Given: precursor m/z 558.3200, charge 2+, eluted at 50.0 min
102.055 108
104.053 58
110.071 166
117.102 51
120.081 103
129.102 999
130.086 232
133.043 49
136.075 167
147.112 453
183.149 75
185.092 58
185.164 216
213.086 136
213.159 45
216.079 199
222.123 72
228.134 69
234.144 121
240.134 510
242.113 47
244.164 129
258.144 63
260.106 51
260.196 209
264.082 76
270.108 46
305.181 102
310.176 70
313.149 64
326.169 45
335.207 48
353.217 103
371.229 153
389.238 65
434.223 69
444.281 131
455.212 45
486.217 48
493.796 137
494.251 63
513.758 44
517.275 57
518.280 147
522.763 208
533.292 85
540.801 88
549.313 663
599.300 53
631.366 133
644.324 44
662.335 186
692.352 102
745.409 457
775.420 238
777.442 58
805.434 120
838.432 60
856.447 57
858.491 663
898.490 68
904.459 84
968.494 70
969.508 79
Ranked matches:
* EKINLEELK (strong)
* EKLNIEEIK (very weak)
Leucine and isoleucine cannot be told apart here.
PTMs: none
Precursor mass error: +1.8 ppm
Bonds covered: 8 of 8
Stretches of unproven order: none
Annotation for the first candidate: y1-18 = 129.102, p-18^2 = 549.313, y7 = 858.491, b2-18 = 240.134, y6 = 745.409, y1 = 147.112, y1-17 = 130.086, y2 = 260.196, b3 = 371.229, y4 = 518.280, y8^2 = 493.796, y5 = 631.366, a1 = 102.055, b3-18 = 353.217, int(IN) = 228.134, y3 = 389.238, b2 = 258.144, b7-18 = 838.432, int(NLEE) = 486.217

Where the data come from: The protease used was trypsin. Mass spectrometer: Orbitrap Exploris 480. Fragmentation method: HCD.